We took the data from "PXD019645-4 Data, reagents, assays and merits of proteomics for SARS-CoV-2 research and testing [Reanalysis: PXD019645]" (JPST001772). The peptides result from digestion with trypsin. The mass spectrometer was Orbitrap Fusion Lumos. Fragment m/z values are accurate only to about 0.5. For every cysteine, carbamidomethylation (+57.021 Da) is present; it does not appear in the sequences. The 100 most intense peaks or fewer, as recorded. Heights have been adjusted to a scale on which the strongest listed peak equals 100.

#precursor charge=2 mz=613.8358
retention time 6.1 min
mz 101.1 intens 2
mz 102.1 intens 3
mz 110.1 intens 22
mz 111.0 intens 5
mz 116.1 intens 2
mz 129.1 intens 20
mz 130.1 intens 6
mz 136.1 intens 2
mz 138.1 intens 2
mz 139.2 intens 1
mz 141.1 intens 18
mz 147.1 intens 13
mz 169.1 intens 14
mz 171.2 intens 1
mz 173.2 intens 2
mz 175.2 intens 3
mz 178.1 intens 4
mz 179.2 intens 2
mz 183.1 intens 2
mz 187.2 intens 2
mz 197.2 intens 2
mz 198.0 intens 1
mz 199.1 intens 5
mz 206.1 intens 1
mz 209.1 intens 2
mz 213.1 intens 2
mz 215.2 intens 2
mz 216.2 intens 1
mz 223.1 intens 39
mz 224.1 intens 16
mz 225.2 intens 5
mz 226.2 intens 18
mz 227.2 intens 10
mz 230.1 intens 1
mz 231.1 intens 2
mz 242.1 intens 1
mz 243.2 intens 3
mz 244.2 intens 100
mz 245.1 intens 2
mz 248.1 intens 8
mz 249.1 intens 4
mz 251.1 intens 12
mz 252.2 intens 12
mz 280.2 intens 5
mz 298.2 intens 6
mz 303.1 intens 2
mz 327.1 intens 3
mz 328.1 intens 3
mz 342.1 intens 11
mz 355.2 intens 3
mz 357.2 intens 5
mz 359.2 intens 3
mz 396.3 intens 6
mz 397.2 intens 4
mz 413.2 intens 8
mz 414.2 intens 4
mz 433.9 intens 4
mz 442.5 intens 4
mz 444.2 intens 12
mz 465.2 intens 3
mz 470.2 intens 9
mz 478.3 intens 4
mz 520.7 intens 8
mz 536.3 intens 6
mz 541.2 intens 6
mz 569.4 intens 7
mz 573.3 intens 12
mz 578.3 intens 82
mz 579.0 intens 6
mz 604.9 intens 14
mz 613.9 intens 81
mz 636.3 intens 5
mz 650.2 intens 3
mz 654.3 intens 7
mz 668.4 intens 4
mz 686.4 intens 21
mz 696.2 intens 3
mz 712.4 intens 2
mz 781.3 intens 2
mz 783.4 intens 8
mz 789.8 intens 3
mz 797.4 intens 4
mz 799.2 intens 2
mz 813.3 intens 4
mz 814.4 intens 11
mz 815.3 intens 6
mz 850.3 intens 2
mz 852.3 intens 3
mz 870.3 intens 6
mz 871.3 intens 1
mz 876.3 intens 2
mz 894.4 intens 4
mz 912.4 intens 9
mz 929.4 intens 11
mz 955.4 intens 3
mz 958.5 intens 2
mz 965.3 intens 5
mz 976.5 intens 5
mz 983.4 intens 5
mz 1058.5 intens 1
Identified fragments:
* 129.1 = y1-H2O
* 141.1 = a2
* 147.1 = y1
* 169.1 = b2
* 226.2 = y2-H2O
* 244.2 = y2
* 280.2 = b3-H2O
* 298.2 = b3
* 357.2 = y3
* 413.2 = b4
* 444.2 = y4
* 541.2 = b5
* 573.3 = y5
* 578.3 = y10^2
* 604.9 = precursor-H2O^2
* 636.3 = b6-H2O
* 654.3 = b6
* 668.4 = y6-H2O
* 686.4 = y6
* 783.4 = b7
* 814.4 = y7
* 815.3 = y7 13C
* 852.3 = b8-H2O
* 870.3 = b8
* 871.3 = b8 13C
* 912.4 = y8-NH3
* 929.4 = y8
* 983.4 = b9
Interpretation: APEDKIESLPK
Estimated confidence: 99%
PTMs: none; Theoretical neutral mass: 1225.6554 Da; Mass error: +1.3 ppm; Explained intensity: 51%; Bond coverage: 10 of 10; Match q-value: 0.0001; Precursor neutral mass: 1225.657 Da